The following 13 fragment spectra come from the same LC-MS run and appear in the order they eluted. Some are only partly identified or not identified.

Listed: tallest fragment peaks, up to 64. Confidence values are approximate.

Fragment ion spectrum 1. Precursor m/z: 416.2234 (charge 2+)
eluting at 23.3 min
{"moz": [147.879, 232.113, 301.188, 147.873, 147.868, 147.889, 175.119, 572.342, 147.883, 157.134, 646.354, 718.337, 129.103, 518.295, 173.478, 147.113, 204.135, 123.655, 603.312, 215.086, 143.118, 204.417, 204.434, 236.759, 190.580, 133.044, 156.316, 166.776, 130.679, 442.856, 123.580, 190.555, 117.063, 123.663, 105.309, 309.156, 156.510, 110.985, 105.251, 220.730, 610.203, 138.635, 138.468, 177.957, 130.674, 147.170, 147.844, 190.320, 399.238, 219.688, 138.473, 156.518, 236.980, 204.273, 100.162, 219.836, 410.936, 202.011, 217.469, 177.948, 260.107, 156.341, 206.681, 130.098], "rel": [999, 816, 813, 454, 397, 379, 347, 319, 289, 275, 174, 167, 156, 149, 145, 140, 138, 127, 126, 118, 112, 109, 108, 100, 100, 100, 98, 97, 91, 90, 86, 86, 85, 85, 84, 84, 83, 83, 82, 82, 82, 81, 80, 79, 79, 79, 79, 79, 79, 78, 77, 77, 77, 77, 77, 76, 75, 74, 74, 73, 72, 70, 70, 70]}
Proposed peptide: C(+57.02)VISAPGK [good]
Chemical formula: C35H62N10O11S
Theoretical neutral mass: 830.4320 Da
Taxon: Nitratidesulfovibrio vulgaris
What each peak is: 129.10 [y1-H2O], 133.04 [a1], 147.11 [y1], 204.14 [y2], 232.11 [a2], 260.11 [b2], 301.19 [y3], 572.34 [y6]

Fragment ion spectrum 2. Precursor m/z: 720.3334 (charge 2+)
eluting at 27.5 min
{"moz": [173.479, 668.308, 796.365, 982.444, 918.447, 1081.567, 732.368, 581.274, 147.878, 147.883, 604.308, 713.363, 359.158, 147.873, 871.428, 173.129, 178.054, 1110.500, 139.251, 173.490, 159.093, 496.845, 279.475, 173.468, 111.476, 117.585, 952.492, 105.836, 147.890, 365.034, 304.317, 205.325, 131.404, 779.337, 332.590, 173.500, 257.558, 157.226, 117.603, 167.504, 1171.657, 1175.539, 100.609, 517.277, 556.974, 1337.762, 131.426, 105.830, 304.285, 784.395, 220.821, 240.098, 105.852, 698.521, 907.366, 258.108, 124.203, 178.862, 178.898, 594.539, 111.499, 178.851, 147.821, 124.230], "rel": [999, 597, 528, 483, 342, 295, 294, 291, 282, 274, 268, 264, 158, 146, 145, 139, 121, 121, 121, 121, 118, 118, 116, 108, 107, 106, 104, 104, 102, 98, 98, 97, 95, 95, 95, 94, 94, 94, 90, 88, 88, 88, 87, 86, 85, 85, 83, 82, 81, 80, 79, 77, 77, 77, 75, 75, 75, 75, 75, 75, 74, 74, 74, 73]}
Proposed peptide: VTEQWQSGTM(+15.99)TR [good]
Chemical formula: C59H94N18O22S
Theoretical neutral mass: 1438.6511 Da
Taxon: Nitratidesulfovibrio vulgaris
What each peak is: 159.09 [immonium W], 173.13 [a2], 359.16 [internal-TEQ], 517.28 [y5-CH4SO], 581.27 [y5], 604.31 [y6-CH4SO], 668.31 [y6], 732.37 [y7-CH4SO], 779.34 [y7-NH3], 796.37 [y7], 918.45 [y8-CH4SO], 982.44 [y8], 1110.50 [y9]

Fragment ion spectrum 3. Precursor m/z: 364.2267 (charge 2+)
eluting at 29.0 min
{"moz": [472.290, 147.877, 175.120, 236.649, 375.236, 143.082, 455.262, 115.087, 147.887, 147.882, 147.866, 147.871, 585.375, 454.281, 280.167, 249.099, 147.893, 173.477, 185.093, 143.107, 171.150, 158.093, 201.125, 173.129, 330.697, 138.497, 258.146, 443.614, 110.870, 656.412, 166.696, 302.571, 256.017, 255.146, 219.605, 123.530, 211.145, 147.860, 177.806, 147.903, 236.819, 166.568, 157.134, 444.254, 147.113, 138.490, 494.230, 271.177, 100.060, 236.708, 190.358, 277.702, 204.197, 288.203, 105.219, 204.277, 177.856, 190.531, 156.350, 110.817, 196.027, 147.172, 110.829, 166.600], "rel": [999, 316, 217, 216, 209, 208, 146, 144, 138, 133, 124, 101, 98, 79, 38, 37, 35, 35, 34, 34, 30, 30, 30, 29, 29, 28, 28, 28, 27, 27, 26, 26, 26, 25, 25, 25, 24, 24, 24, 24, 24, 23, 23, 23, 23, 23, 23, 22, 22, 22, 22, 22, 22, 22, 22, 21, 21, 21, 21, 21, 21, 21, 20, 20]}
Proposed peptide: AALPSIR [firm]
Chemical formula: C32H58N10O9
Theoretical neutral mass: 726.4388 Da
Taxon: Nitratidesulfovibrio vulgaris
What each peak is: 115.09 [a2], 143.08 [b2], 158.09 [y1-NH3], 173.13 [internal-SI-CO], 175.12 [y1], 185.09 [internal-PS], 201.13 [internal-SI], 211.15 [internal-LP], 236.65 [y4++], 271.18 [y2-NH3], 288.20 [y2], 375.24 [y3], 454.28 [y4-H2O], 455.26 [y4-NH3], 472.29 [y4], 585.38 [y5], 656.41 [y6]

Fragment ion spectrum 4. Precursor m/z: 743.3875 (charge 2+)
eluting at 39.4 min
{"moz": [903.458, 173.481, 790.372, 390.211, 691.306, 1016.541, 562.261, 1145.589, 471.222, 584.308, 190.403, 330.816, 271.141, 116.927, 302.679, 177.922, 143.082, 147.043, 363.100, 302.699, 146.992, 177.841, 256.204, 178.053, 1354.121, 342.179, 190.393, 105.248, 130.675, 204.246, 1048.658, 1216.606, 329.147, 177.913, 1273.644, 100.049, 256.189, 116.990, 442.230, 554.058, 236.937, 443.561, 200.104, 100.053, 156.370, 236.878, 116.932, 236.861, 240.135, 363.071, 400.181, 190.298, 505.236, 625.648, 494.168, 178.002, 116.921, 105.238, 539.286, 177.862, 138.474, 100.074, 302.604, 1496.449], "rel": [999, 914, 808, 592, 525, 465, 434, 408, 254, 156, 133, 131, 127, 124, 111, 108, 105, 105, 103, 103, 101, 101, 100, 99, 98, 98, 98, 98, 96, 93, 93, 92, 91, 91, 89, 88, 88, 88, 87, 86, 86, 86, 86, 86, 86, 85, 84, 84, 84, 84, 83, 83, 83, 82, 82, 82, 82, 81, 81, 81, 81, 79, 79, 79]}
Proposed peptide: AAAGAEIIVEGNGASR [good]
Chemical formula: C61H104N20O23
Theoretical neutral mass: 1484.7583 Da
Taxon: Nitratidesulfovibrio vulgaris
What each peak is: 143.08 [b2], 271.14 [b4], 342.18 [b5], 390.21 [y4], 471.22 [b6], 584.31 [b7]

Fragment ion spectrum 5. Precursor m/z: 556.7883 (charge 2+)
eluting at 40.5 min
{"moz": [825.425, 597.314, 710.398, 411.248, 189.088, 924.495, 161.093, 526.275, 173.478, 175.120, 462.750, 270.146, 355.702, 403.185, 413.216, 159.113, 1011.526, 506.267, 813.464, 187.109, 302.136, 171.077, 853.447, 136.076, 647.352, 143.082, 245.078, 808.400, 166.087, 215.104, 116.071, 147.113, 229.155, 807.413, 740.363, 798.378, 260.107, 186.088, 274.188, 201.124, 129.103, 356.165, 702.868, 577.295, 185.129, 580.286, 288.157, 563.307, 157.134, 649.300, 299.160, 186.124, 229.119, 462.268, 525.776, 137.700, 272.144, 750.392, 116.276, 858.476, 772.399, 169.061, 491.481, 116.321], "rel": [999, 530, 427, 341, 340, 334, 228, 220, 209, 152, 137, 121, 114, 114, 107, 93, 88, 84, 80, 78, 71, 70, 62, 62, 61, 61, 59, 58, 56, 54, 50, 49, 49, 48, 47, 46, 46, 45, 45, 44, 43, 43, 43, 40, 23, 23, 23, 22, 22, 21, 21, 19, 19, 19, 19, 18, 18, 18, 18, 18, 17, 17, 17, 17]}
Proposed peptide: TSVDLADHVR [firm]
Chemical formula: C46H77N15O17
Theoretical neutral mass: 1111.5622 Da
Taxon: Nitratidesulfovibrio vulgaris
What each peak is: 157.13 [internal-LA-CO], 159.11 [internal-SV-CO], 161.09 [a2], 171.08 [b2-H2O], 175.12 [y1], 185.13 [internal-LA], 187.11 [internal-SV], 189.09 [b2], 201.12 [internal-DL-CO], 215.10 [internal-VD], 229.12 [internal-DL], 270.15 [b3-H2O], 274.19 [y2], 288.16 [b3], 299.16 [y5++], 302.14 [internal-SVD], 355.70 [y6++], 403.19 [b4], 411.25 [y3], 413.22 [y7++], 462.75 [y8++], 506.27 [y9++], 526.28 [y4], 580.29 [y5-NH3], 597.31 [y5], 710.40 [y6], 807.41 [y7-H2O], 808.40 [y7-NH3], 825.43 [y7], 924.50 [y8], 1011.53 [y9]

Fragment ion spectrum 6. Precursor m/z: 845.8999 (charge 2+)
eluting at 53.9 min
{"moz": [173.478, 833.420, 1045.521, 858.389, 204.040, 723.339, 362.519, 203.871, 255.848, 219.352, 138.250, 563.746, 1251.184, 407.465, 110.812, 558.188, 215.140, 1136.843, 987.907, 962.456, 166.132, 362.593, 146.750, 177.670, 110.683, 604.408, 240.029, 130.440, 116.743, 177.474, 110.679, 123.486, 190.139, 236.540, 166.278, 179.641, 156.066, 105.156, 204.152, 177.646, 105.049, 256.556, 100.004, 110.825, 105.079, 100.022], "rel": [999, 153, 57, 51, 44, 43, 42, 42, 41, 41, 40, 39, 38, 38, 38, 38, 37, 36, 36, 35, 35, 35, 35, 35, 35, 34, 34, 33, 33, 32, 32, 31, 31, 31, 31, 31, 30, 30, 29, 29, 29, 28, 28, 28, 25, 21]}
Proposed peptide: DLQEDKEPFIDADR [tentative]
What each peak is: 723.34 [y12-NH3++], 833.42 [y7], 858.39 [b7], 962.46 [y8]

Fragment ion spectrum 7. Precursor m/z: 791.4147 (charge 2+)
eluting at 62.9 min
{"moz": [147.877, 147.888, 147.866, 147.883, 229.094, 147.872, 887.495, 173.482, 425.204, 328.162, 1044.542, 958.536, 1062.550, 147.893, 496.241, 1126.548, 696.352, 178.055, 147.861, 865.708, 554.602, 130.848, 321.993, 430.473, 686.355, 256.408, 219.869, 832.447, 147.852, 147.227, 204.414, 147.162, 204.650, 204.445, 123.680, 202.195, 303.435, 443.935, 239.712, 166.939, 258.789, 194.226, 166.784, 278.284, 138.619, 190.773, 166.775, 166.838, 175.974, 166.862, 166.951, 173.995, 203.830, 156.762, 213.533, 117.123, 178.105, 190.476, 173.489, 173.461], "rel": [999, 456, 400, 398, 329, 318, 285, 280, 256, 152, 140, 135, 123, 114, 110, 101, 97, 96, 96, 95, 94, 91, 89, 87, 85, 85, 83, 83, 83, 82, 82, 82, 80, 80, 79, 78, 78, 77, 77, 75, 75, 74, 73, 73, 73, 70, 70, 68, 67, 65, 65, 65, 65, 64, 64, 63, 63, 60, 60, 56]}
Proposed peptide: (-17.03)-QVVDAQATQVAALER [good]
Chemical formula: C67H112N20O24
Theoretical neutral mass: 1580.8158 Da
Taxon: Nitratidesulfovibrio vulgaris
What each peak is: 425.20 [b4], 496.24 [b5], 887.50 [y8], 958.54 [y9]

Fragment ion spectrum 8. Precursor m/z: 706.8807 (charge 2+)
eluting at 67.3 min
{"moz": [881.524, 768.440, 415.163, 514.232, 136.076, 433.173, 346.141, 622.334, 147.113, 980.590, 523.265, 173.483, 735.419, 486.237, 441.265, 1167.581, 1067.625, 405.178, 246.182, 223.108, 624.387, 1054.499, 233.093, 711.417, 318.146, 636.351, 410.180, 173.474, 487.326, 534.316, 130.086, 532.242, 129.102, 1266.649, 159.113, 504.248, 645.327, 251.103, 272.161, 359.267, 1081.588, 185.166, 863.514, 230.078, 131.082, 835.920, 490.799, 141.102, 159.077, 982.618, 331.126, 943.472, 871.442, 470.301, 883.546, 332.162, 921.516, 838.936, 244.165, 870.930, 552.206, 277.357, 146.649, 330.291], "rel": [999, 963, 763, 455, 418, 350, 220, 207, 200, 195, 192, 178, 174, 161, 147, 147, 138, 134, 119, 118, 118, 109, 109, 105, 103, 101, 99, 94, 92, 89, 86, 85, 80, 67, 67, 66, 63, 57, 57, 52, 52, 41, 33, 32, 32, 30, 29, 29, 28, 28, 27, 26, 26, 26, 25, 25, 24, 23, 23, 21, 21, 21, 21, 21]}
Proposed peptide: (-17.03)-QAYSVLGSHQLVK [firm]
Chemical formula: C64H101N17O19
Theoretical neutral mass: 1411.7460 Da
Taxon: Nitratidesulfovibrio vulgaris
What each peak is: 129.10 [y1-H2O], 130.09 [y1-NH3], 136.08 [immonium Y], 147.11 [y1], 223.11 [internal-YS-CO], 233.09 [internal-YS-H2O], 246.18 [y2], 251.10 [internal-YS], 318.15 [a3], 346.14 [b3], 359.27 [y3], 405.18 [a4], 410.18 [internal-GSHQ], 415.16 [b4-H2O], 433.17 [b4], 441.27 [y8++], 470.30 [y4-NH3], 487.33 [y4], 490.80 [y9++], 504.25 [a5], 514.23 [b5-H2O], 532.24 [b5], 534.32 [y10++], 624.39 [y5], 645.33 [b6], 711.42 [y6], 768.44 [y7], 863.51 [y8-H2O], 881.52 [y8], 980.59 [y9], 1054.50 [b10], 1067.63 [y10], 1167.58 [b11], 1266.65 [b12]

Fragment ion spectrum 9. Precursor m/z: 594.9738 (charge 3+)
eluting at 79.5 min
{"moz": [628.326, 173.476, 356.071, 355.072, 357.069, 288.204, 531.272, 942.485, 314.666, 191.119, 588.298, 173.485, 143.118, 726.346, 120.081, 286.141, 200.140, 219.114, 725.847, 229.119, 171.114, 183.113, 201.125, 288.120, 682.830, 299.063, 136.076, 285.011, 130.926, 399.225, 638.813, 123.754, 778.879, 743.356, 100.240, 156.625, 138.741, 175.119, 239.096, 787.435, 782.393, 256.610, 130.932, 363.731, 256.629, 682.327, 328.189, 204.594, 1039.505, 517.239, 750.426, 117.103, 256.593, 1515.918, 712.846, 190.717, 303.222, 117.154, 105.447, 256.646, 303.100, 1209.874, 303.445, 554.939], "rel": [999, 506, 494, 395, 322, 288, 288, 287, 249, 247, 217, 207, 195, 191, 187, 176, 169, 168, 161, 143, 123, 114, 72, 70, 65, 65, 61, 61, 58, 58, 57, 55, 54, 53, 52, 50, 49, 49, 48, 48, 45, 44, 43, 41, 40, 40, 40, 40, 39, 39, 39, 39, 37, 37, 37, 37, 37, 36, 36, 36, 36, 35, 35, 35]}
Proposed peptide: GLDLVEVAATADPPVC(+57.02)R [good]
Chemical formula: C76H127N21O26S
Theoretical neutral mass: 1781.8982 Da
Taxon: Nitratidesulfovibrio vulgaris
What each peak is: 143.12 [a2], 171.11 [b2], 175.12 [y1], 286.14 [b3], 288.12 [internal-TAD], 314.67 [y5++], 328.19 [internal-DLV], 399.23 [b4], 531.27 [y4], 628.33 [y5], 743.36 [y6], 1039.51 [y10-H2O]

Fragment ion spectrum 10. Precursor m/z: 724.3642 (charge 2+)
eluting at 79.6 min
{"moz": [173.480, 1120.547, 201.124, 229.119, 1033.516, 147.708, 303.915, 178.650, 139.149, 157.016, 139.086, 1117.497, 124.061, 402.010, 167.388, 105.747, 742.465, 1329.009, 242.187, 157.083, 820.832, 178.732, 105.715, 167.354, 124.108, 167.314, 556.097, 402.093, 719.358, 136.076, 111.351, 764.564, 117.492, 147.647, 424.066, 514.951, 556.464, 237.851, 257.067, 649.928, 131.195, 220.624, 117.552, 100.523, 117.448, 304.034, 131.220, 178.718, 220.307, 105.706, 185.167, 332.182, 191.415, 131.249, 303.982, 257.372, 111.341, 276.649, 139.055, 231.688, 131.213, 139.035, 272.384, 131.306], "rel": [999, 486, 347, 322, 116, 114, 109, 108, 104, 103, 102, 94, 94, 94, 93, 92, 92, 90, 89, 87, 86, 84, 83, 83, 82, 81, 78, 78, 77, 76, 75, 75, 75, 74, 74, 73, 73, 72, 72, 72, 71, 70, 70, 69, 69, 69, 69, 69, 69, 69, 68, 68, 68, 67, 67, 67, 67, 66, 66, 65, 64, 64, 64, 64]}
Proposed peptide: DIVSSNINAMLDR [good]
Chemical formula: C59H102N18O22S
Theoretical neutral mass: 1446.7137 Da
Taxon: Nitratidesulfovibrio vulgaris
What each peak is: 201.12 [a2], 229.12 [b2], 719.36 [y6], 1033.52 [y9], 1120.55 [y10]

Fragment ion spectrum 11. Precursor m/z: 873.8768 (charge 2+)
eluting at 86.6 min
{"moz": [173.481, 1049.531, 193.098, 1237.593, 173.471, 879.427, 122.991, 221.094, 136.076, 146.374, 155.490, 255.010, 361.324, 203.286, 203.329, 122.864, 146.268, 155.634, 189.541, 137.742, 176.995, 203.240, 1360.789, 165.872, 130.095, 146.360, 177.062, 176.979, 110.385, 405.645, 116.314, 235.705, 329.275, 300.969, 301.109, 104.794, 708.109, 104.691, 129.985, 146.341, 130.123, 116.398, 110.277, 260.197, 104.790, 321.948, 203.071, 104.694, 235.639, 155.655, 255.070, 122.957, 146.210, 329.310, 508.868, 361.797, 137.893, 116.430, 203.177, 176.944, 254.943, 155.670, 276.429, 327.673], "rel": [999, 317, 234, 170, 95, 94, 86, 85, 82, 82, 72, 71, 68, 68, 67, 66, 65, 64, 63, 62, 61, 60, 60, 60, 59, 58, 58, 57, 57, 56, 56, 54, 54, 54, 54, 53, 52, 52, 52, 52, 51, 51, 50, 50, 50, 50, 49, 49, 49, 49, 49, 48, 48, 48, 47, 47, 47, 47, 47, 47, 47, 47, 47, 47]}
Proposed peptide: GYEC(+57.02)GMGLENFNDIK [good]
Chemical formula: C74H111N19O26S2
Theoretical neutral mass: 1745.7389 Da
Taxon: Nitratidesulfovibrio vulgaris
What each peak is: 136.08 [immonium Y], 193.10 [a2], 221.09 [b2], 260.20 [y2], 879.43 [y7], 1049.53 [y9], 1237.59 [y11]

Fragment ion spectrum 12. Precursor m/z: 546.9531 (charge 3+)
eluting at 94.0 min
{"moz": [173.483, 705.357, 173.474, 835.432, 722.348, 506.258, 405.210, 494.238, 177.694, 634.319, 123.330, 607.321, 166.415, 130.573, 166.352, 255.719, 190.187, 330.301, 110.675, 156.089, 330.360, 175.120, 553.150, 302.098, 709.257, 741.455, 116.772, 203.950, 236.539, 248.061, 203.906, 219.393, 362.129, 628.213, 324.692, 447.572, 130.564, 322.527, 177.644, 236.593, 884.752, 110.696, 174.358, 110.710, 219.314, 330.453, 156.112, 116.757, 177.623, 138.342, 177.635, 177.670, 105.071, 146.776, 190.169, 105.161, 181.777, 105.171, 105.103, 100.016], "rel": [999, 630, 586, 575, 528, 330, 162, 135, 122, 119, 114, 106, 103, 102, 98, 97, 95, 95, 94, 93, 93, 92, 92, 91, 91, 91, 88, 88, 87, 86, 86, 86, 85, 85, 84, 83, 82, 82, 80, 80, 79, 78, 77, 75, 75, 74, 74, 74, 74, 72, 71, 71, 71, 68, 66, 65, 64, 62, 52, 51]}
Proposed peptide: AAHDVLDLVAQTTER [firm]
Chemical formula: C69H115N21O25
Theoretical neutral mass: 1637.8373 Da
Taxon: Nitratidesulfovibrio vulgaris
What each peak is: 175.12 [y1], 405.21 [y3], 494.24 [b5], 506.26 [y4], 607.32 [b6], 634.32 [y5], 705.36 [y6], 722.35 [b7], 835.43 [b8]

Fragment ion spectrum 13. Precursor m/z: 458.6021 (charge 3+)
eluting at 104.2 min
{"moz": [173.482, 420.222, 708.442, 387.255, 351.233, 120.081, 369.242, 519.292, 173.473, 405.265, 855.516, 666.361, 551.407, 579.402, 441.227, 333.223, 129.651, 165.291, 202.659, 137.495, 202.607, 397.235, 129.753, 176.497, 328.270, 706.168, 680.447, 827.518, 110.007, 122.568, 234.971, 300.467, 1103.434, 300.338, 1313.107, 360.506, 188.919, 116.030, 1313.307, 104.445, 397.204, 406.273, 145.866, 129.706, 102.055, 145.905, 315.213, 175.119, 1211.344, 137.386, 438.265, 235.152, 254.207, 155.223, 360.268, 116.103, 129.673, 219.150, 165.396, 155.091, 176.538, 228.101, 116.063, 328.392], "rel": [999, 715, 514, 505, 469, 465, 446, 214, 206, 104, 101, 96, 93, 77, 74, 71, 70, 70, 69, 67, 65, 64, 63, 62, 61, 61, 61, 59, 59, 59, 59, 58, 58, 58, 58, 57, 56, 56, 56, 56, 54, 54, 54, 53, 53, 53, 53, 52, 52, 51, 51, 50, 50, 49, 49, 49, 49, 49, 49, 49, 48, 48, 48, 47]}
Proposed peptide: IRVPLEFVGTSR [good]
Chemical formula: C62H104N18O17
Theoretical neutral mass: 1372.7827 Da
Taxon: Nitratidesulfovibrio vulgaris
What each peak is: 102.06 [immonium E], 120.08 [immonium F], 175.12 [y1], 420.22 [y4], 519.29 [y5], 551.41 [a5], 579.40 [b5], 666.36 [y6], 680.45 [a6], 708.44 [b6], 827.52 [a7], 855.52 [b7]

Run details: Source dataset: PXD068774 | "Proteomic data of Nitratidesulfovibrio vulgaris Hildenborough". The sample comes from Nitratidesulfovibrio vulgaris str. Hildenborough. Sample conditions: strain: Hildenborough DSM 644; material: whole cell pellet; treatment: no sulfamethoxazole; dose: 0 µM; medium: hydrogen, acetate, sulfate; time: day 31, late stationary phase; extract: tryptic digest of crude extract. Digestion of the proteins employed trypsin. Spectra from Orbitrap Fusion, fragmentation method HCD.